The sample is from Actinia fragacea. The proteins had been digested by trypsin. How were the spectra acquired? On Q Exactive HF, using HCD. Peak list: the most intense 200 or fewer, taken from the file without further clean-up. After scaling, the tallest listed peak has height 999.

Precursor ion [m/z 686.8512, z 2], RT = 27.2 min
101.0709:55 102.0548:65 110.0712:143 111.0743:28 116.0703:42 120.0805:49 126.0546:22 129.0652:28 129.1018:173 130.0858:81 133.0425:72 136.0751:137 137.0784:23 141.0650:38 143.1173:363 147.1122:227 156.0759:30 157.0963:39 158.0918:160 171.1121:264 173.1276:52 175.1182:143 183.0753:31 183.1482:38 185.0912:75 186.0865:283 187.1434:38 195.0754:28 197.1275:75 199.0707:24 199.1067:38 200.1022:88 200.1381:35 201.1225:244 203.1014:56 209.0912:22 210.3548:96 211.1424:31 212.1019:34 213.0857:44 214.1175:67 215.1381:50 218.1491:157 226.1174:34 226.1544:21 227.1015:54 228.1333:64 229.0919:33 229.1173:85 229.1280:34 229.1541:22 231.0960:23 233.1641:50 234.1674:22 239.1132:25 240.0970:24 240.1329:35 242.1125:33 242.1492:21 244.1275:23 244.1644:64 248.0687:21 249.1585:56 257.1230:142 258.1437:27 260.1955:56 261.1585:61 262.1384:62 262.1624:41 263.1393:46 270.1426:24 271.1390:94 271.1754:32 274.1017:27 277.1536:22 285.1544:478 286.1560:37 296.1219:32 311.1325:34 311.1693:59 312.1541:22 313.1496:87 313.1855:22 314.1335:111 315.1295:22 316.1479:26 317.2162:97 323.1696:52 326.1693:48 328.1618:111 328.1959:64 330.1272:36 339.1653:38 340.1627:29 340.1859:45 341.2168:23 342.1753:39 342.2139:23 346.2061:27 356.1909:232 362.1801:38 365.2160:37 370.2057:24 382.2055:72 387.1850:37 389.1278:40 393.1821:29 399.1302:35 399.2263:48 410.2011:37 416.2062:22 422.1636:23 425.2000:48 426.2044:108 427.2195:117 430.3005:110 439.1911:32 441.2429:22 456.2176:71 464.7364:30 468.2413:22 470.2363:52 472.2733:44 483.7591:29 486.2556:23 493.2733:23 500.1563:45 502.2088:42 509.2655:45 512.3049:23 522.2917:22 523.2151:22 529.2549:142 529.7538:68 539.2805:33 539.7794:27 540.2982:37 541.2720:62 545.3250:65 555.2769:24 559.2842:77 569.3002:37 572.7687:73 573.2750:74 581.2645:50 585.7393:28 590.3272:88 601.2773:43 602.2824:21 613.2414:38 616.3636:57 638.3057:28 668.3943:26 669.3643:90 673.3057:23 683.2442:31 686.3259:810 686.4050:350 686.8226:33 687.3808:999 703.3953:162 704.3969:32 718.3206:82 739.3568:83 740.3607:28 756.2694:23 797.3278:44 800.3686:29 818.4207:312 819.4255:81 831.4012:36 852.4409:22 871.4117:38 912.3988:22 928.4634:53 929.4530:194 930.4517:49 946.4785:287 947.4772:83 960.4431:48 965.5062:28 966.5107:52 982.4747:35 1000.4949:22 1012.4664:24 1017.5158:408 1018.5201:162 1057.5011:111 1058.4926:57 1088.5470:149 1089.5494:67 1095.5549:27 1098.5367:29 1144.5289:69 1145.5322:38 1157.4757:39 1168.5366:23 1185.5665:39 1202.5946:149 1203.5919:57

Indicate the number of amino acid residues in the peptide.
The peptide has 14 residues.

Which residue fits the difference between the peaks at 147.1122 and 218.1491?
Delta = 71.0369; match: alanine (A) (residue mass 71.0371).

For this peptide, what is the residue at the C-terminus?
K (lysine).

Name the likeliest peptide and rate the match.
AVNAAQDSADLVAK 90%

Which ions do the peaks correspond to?
mz,ion
147.1122,y1
218.1491,y2
317.2162,y3
430.3005,y4
545.3250,y5
616.3636,y6
703.3953,y7
818.4207,y8
946.4785,y9
1017.5158,y10
509.2655,y10++
1088.5470,y11
1202.5946,y12
171.1121,b2
285.1544,b3
356.1909,b4
129.1018,y1-H2O
130.0858,y1-NH3
200.1381,y2-H2O
201.1225,y2-NH3
928.4634,y9-H2O
929.4530,y9-NH3
464.7364,y9-H2O++
1000.4949,y10-NH3
1185.5665,y12-NH3
339.1653,b4-NH3
410.2011,b5-NH3
143.1173,a2
328.1959,a4
158.0918,NA-CO internal
186.0865,NA internal
200.1022,AQ internal
214.1175,VN internal
229.1173,DL internal
257.1230,NAA internal
271.1390,AAQ internal
274.1017,DSA internal
315.1295,AQD internal
387.1850,SADL internal
389.1278,DSAD internal
101.0709,imm(Q)
286.1560,b3 M+1
704.3969,y7 M+1
819.4255,y8 M+1
930.4517,y9-NH3 M+1
947.4772,y9 M+1
1018.5201,y10 M+1
1089.5494,y11 M+1
1203.5919,y12 M+1

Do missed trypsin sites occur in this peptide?
Missed cleavages: none.